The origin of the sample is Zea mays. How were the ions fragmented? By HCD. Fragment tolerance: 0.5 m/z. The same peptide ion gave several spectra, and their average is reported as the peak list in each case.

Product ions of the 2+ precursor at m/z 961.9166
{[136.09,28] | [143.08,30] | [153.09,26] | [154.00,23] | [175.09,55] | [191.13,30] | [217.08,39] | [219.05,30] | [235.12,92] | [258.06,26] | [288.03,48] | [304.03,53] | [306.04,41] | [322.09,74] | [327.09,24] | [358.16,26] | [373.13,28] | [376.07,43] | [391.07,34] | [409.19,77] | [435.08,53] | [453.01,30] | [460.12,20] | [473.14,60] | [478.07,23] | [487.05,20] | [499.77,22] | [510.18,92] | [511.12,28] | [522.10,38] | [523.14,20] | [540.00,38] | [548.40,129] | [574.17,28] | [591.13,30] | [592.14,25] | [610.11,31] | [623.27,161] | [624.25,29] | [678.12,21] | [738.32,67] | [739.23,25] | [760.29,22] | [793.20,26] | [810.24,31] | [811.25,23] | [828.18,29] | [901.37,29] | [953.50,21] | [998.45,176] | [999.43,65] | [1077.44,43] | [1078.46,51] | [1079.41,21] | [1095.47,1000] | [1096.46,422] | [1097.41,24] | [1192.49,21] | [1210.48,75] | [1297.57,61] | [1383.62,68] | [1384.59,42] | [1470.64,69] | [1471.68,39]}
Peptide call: SMSM(ox)SSSNPPYDLTSFR, probability 90%; or SM(ox)SMSSSNPPYDLTSFR, probability 5%
Positional isomers that this scan does not fully resolve.
Modified residues: oxidation on M4
Formula: C80H123N21O30S2
Monoisotopic mass: 1921.8186 Da
Explained intensity: 78%
Bond coverage: 13 of 16
Source protein: Thiamine thiazole synthase 1, chloroplastic (THI1-1, Q41738)
Protein positions: 47-63
Protein's organism: Zea mays
Annotated peaks, taking the likeliest candidate: 136.09 imm(Y), 175.09 y1, 191.13 a2, 219.05 b2, 288.03 b3-H2O, 304.03 y2-H2O, 306.04 b3, 322.09 y2, 391.07 y3-H2O, 409.19 y3, 435.08 b4-H2O, 453.01 b4, 499.77 y8++, 510.18 y4, 511.12 y4 isotope, 522.10 b5-H2O, 548.40 y9++, 623.27 y5, 624.25 y5 isotope, 738.32 y6, 739.23 y6 isotope, 810.24 b8-H2O, 828.18 b8, 901.37 y7, 998.45 y8, 999.43 y8 isotope, 1077.44 y9-H2O, 1078.46 y9-NH3, 1079.41 y9-NH3 isotope, 1095.47 y9, 1096.46 y9 isotope, 1192.49 y10-NH3, 1383.62 y12, 1384.59 y12 isotope, 1470.64 y13, 1471.68 y13 isotope